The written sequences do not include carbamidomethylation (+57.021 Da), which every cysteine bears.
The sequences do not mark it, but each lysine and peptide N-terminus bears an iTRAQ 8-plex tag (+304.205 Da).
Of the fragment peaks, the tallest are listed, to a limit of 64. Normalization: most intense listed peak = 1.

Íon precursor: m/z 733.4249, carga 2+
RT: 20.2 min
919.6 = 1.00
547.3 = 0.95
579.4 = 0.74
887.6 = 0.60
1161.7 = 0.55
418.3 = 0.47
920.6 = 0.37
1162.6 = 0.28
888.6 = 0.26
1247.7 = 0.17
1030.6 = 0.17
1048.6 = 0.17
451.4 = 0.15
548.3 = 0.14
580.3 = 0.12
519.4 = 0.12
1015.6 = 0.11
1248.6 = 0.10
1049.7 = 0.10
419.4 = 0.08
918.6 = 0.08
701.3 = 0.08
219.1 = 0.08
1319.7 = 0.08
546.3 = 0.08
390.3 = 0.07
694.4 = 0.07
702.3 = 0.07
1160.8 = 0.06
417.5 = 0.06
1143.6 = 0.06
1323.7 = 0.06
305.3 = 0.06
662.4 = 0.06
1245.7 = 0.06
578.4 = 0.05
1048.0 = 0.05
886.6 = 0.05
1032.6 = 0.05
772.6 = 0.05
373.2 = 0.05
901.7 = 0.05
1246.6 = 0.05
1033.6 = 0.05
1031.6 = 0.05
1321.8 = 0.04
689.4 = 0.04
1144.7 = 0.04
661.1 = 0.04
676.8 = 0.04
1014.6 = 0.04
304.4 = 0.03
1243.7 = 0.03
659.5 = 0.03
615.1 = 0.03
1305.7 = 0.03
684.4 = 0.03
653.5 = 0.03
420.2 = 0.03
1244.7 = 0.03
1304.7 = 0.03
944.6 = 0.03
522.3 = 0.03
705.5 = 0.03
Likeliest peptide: LEPQDGAK [99%]
Mods: only the fixed ones
Calculated monoisotopic mass: 1464.8398 Da
Precursor error: -3.1 ppm
Matched intensity: 66%
Neutral mass: 1464.835 Da
What each peak is:
919.6 = 1.00 (y6)
547.3 = 0.95 (b2)
579.4 = 0.74 (y3)
887.6 = 0.60 (b5)
1161.7 = 0.55 (unknown)
418.3 = 0.47 (b1)
920.6 = 0.37 (y6 isotope)
1162.6 = 0.28 (unknown)
888.6 = 0.26 (b5 isotope)
1247.7 = 0.17 (unknown)
1030.6 = 0.17 (y7-H2O)
1048.6 = 0.17 (y7)
451.4 = 0.15 (y1)
548.3 = 0.14 (b2 isotope)
580.3 = 0.12 (y3 isotope)
519.4 = 0.12 (a2)
1015.6 = 0.11 (b7)
1248.6 = 0.10 (unknown)
1049.7 = 0.10 (y7 isotope)
419.4 = 0.08 (b1 isotope)
918.6 = 0.08 (unknown)
701.3 = 0.08 (unknown)
219.1 = 0.08 (unknown)
1319.7 = 0.08 (unknown)
546.3 = 0.08 (unknown)
390.3 = 0.07 (a1)
694.4 = 0.07 (y4)
702.3 = 0.07 (unknown)
1160.8 = 0.06 (unknown)
417.5 = 0.06 (unknown)
1143.6 = 0.06 (unknown)
1323.7 = 0.06 (unknown)
305.3 = 0.06 (unknown)
662.4 = 0.06 (unknown)
1245.7 = 0.06 (unknown)
578.4 = 0.05 (unknown)
1048.0 = 0.05 (unknown)
886.6 = 0.05 (unknown)
1032.6 = 0.05 (unknown)
772.6 = 0.05 (b4)
373.2 = 0.05 (unknown)
901.7 = 0.05 (unknown)
1246.6 = 0.05 (unknown)
1033.6 = 0.05 (unknown)
1031.6 = 0.05 (unknown)
1321.8 = 0.04 (unknown)
689.4 = 0.04 (unknown)
1144.7 = 0.04 (unknown)
661.1 = 0.04 (unknown)
676.8 = 0.04 (unknown)
1014.6 = 0.04 (unknown)
304.4 = 0.03 (unknown)
1243.7 = 0.03 (unknown)
659.5 = 0.03 (unknown)
615.1 = 0.03 (unknown)
1305.7 = 0.03 (unknown)
684.4 = 0.03 (unknown)
653.5 = 0.03 (unknown)
420.2 = 0.03 (unknown)
1244.7 = 0.03 (unknown)
1304.7 = 0.03 (unknown)
944.6 = 0.03 (b6)
522.3 = 0.03 (y2)
705.5 = 0.03 (unknown)

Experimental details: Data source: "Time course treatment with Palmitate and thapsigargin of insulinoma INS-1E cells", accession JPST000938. Sample source (organism): Rattus rattus. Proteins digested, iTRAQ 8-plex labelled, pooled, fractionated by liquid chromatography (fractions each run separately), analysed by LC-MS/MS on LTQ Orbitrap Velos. Sample conditions: material: INS-1E insulinoma cells; strain: INS-1E. Proteolysis was carried out with trypsin. MS instrument: LTQ Orbitrap Velos | fragmentation: CID. Fragments were measured at unit resolution, so match them within 0.5 m/z.